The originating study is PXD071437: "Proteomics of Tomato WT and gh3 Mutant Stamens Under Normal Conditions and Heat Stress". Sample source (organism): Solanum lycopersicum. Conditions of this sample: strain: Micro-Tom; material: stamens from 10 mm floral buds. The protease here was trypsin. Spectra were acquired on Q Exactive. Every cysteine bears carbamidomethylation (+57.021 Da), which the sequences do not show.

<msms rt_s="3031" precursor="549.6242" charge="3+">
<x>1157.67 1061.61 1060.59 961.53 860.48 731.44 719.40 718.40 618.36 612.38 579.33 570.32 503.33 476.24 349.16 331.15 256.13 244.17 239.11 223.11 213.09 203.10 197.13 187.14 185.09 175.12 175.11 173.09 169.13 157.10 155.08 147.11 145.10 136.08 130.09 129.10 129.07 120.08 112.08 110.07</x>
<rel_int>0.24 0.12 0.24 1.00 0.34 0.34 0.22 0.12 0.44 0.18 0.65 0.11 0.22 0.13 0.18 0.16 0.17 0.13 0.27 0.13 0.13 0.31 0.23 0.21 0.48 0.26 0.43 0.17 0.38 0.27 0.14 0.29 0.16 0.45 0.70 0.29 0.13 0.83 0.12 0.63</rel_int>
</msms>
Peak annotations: 175.12 -> y1; 503.33 -> y4; 618.36 -> y5; 731.44 -> y6; 860.48 -> y7; 961.53 -> y8; 1060.59 -> y9; 1157.67 -> y10; 579.33 -> y10^2; 203.10 -> b2; 570.32 -> y10-H2O^2; 185.09 -> b2-H2O; 256.13 -> b3-H2O; 175.11 -> a2; 145.10 -> int TA-CO; 155.08 -> int TA-H2O; 169.13 -> int PV-CO; 173.09 -> int TA; 197.13 -> int PV; 213.09 -> int DP
Peptide: TTATDPVTEIDVTKR
Probability: 99%
Mods: none
Precursor mass error: -0.9 ppm
Matched intensity: 54%
Cleavages seen: 9 of 14
From protein: HP domain-containing protein (LOC101259383, A0A3Q7EWB6)
Location: 921-935
Organism: Solanum lycopersicum
Precursor neutral mass: 1645.851 Da